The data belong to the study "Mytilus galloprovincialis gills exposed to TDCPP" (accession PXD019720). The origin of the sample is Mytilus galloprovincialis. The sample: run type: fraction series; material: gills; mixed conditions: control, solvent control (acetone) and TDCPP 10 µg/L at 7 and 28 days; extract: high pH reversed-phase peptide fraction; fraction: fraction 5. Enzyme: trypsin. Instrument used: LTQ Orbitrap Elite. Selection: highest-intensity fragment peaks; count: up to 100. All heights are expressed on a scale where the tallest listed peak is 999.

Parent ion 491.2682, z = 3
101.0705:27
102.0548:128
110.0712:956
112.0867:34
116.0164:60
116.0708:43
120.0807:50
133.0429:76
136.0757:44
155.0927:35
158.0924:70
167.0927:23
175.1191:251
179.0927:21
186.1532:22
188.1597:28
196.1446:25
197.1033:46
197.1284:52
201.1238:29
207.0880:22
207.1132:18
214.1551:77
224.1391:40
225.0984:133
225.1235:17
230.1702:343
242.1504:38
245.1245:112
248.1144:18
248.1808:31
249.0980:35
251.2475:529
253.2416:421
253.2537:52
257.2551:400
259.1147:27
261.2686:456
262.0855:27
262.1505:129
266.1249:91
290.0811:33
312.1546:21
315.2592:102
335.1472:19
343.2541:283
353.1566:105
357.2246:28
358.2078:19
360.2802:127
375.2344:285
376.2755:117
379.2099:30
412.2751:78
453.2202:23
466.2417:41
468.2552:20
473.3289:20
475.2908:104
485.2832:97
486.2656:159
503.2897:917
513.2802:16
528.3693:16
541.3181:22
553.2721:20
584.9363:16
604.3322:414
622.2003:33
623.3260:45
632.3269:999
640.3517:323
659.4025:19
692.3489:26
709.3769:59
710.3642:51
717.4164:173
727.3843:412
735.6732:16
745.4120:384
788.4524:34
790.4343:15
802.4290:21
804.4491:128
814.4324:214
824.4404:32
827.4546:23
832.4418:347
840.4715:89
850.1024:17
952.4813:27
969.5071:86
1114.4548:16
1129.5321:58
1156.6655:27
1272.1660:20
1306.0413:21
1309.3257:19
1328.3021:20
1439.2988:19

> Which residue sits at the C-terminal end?
Arginine, R.

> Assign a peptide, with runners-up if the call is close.
1. [+229.1629]-LC[+57.0215]ELSHQISR	0.99

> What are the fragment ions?
immonium Q (101.0705), immonium E (102.0548), immonium H (110.0712), immonium R-NH3 (112.0867), immonium C(cam) (133.0429), y1-NH3 (158.0924), y1 (175.1191), int SH-CO (197.1033), int LS (201.1238), int SH-H2O (207.0880), int QI-CO (214.1551), int SH (225.0984), intact tag (230.1702), int QI (242.1504), y2-NH3 (245.1245), int C[+57.0215]E-CO (262.0855), y2 (262.1505), int HQ (266.1249), int C[+57.0215]E (290.0811), a1 (315.2592), int SHQ-H2O (335.1472), b1 (343.2541), int SHQ (353.1566), y3-H2O (357.2246), y3-NH3 (358.2078), y3 (375.2344), int HQI (379.2099), int LSHQ (466.2417), a2 (475.2908), y4-H2O (485.2832), y4-NH3 (486.2656), b2 (503.2897), a3 (604.3322), y5-NH3 (623.3260), b3 (632.3269), y5 (640.3517), y6-H2O (709.3769), y6-NH3 (710.3642), a4 (717.4164), y6 (727.3843), b4 (745.4120), a5 (804.4491), b5-H2O (814.4324), b5 (832.4418), y7 (840.4715), y8-NH3 (952.4813), b6 (969.5071), y9 (1129.5321)

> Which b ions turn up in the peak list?
b1, b2, b3, b4, b5 and b6.

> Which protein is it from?
Leucine-rich repeat-containing protein 34 (MGAL_10B070641, A0A8B6E320), residues 149 to 158.

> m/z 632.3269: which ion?
The ion b3 accounts for m/z 632.3269: the first 3 residues (LCE), charge 1+.